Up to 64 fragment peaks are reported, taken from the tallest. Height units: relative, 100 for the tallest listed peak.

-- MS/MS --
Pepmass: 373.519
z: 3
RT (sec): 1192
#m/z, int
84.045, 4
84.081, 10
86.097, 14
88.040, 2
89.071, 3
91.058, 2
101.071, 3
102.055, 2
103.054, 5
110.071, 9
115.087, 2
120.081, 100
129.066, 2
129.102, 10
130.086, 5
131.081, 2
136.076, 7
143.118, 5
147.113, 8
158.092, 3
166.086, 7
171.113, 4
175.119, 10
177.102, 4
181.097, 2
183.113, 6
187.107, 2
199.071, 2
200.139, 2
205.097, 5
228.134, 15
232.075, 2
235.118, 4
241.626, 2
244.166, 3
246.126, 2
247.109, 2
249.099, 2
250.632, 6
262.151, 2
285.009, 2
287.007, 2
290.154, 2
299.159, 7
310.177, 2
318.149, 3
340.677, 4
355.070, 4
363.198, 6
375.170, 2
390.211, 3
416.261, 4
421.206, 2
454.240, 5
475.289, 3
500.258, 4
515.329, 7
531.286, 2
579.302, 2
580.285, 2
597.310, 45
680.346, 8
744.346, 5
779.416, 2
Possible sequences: {"FGAVM(ox)PHTSR": 0.99}
Theoretical neutral mass: 1117.5339 Da | Share of listed intensity explained: 65%
Peak annotations: imm. F (120.08) | y5 (597.31) | int. GAV (228.13) | y1 (175.12) | imm. H (110.07) | y6-CH4SO (680.35) | y5 2+ (299.16) | y4 2+ (250.63) | y3 (363.20) | b2 (205.10) | y6 (744.35) | int. AV-CO (143.12) | y4 (500.26) | int. PH (235.12) | int. AV (171.11) | a2 (177.10) | int. GA-CO (101.07) | y1-NH3 (158.09) | int. AVM(ox) (318.15) | y5-NH3 (580.29) | int. GA (129.07) | y2 (262.15) | int. GAVM(ox) (375.17) | y4-H2O 2+ (241.63) | y5-H2O (579.30) | int. VM(ox) (247.11) | y7-CH4SO (779.42) | y5-H2O 2+ (290.15)

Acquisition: The sample analysed here came from Mytilus edulis. Sample details: material: digestive gland mitochondria; extract: phosphoprotein enrichment; treatment: normoxic control. Peptides were produced with trypsin as the protease. Note that the instrument was Q Exactive.